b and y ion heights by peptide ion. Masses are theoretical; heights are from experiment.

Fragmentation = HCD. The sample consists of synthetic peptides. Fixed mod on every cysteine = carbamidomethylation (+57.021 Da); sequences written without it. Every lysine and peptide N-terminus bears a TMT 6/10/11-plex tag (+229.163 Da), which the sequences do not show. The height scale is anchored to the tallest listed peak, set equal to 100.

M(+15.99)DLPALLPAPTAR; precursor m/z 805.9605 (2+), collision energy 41
175.119 62 y1
246.156 15 y2
347.204 2 y3
377.206 7 b1
444.257 29 y4
492.233 35 b2
515.294 6 y5
605.317 15 b3
612.346 68 y6
702.369 1 b4
725.430 22 y7
773.406 14 b5
838.515 13 y8
886.491 9 b6
909.552 13 y9
999.575 4 b7
1006.604 100 y10
1119.688 74 y11
1234.715 20 y12

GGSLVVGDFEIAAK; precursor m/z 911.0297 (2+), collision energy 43
287.192 15 b1
344.213 17 b2
376.276 52 y1
431.245 79 b3
447.313 38 y2
518.350 33 y3
544.329 100 b4
631.434 13 y4
643.398 70 b5
742.466 22 b6
760.477 4 y5
799.488 5 b7
907.545 8 y6
914.514 32 b8
1022.572 2 y7
1061.583 7 b9
1079.593 7 y8
1178.662 4 y9
1190.625 15 b10
1277.730 2 y10
1303.710 3 b11
1374.747 2 b12

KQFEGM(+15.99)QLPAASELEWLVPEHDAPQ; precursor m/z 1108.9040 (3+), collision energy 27
244.129 14 y2
315.166 2 y3
496.302 4 b4²⁺
567.252 7 y5
598.331 2 b6²⁺
662.360 20 b7²⁺
718.902 100 b8²⁺
767.429 4 b9²⁺
793.348 86 y7
802.947 12 b10²⁺
838.466 18 b11²⁺
881.982 7 b12²⁺
892.416 20 y8
944.957 7 y17²⁺
946.503 12 b13²⁺
1003.045 16 b14²⁺
1005.500 9 y9
1067.566 29 b15²⁺
1160.606 20 b16²⁺
1191.579 9 y10
1195.655 2 b6
1217.148 29 b17²⁺
1266.682 50 b18²⁺
1320.622 5 y11
1323.713 2 b7
1433.706 2 y12
1436.797 9 b8
1541.291 4 b23²⁺
1888.908 4 y17